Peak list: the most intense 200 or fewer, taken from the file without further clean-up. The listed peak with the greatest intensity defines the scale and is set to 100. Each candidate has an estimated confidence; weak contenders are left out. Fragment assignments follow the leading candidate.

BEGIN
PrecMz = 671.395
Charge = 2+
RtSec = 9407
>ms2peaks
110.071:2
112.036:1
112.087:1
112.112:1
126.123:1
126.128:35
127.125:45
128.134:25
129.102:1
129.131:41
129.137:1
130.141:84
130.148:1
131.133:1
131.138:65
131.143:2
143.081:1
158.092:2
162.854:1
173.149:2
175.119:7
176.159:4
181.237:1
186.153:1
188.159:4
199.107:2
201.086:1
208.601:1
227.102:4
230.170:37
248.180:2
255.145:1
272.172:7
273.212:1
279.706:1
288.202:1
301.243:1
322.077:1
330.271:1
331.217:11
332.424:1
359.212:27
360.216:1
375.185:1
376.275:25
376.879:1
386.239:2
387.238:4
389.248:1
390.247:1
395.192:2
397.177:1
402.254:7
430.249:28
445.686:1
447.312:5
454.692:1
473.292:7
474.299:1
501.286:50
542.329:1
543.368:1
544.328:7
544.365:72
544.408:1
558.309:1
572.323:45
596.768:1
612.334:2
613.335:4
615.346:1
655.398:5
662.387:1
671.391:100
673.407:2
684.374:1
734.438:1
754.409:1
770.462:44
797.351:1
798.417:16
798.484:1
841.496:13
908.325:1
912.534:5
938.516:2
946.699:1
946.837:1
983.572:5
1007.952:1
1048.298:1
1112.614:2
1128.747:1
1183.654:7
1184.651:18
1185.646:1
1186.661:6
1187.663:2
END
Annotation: 376.275 (y1 +K(tmt)), 447.312 (y2 +A), 544.365 (y3 +P), 673.407 (y4 +E), 770.462 (y5 +P), 841.496 (y6 +A), 912.534 (y7 +A), 983.572 (y8 +A), 359.212 (b1 +(tmt)-E), 430.249 (b2 +A), 501.286 (b3 +A), 572.323 (b4 +A), 798.417 (b6 +PE), 655.398 (y4-H2O), 331.217 (a1), 402.254 (a2), 473.292 (a3), 544.328 (a4), 662.387 (p-H2O(2+)), 671.391 (p(2+)), 143.081 (int. AA), 199.107 (int. PE-CO), 227.102 (int. PE), 395.192 (int. APEP), 230.170 (whole tag), 126.123 (reporter), 126.128 (reporter), 127.125 (reporter), 128.134 (reporter), 129.131 (reporter), 129.137 (reporter), 130.141 (reporter), 130.148 (reporter), 131.133 (reporter), 131.138 (reporter), 131.143 (reporter), 360.216 (b1 M+1), 474.299 (a3 M+1)
ID: (tmt)-EAAAPEPAK(tmt) (confident, 99%)
Modifications: a TMT 6/10/11-plex tag on the N-terminus and a TMT 6/10/11-plex tag on K9 | Chemical formula: C54[13C]8H102N12[15N]2O18 | Calculated monoisotopic mass: 1340.7706 Da | Protein's organism: Chlamydomonas reinhardtii | Precursor neutral mass: 1340.775 Da

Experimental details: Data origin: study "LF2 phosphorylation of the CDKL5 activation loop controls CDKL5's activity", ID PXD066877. Material from Chlamydomonas reinhardtii was analysed. Experimental condition: method: TMT 6-plex, Q Exactive Plus. Protein digestion was performed with trypsin. Method used for fragmentation: HCD.